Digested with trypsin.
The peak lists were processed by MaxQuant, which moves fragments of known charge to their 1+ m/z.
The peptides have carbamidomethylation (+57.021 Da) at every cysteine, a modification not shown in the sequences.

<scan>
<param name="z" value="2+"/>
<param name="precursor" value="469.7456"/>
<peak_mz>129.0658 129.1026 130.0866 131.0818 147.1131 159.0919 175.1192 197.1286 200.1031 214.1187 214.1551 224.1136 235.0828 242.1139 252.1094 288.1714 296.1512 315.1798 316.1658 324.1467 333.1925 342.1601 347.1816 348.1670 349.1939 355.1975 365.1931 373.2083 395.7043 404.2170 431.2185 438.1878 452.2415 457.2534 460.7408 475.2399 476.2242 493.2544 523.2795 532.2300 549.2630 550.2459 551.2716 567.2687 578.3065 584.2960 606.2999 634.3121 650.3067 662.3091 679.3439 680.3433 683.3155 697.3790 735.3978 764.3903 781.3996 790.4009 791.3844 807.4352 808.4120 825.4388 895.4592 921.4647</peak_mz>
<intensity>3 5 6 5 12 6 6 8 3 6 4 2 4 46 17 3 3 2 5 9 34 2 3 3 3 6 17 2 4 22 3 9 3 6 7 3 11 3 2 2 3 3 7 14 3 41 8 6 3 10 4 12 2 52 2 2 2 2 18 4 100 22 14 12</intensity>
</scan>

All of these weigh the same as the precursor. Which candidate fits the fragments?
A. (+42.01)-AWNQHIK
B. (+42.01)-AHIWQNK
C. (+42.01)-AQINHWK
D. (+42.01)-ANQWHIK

Answer: C
Matches (b and y ions) = 2 for A, 2 for B, 9 for C and 2 for D.

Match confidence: confident, 99%
Fragment annotation: 808.4120 y6-NH3, 697.3790 y5, 242.1139 b2, 584.2960 y4, 333.1925 y2, 825.4388 y6, 252.1094 internal-NH, 365.1931 internal-INH, 567.2687 y4-NH3, 147.1131 y1, 324.1467 internal-HW, 438.1878 internal-NHW, 606.2999 b5, 460.7408 precursor-H2O++, 551.2716 internal-INHW, 130.0866 y1-NH3, 355.1975 b3, 159.0919 W immonium, 214.1187 a2, 129.1026 y1-H2O, 316.1658 y2-NH3, 349.1939 y5++, 452.2415 y3-H2O, 578.3065 a5, 493.2544 internal-QINH, 296.1512 internal-HW-CO, 224.1136 internal-NH-CO, 315.1798 y2-H2O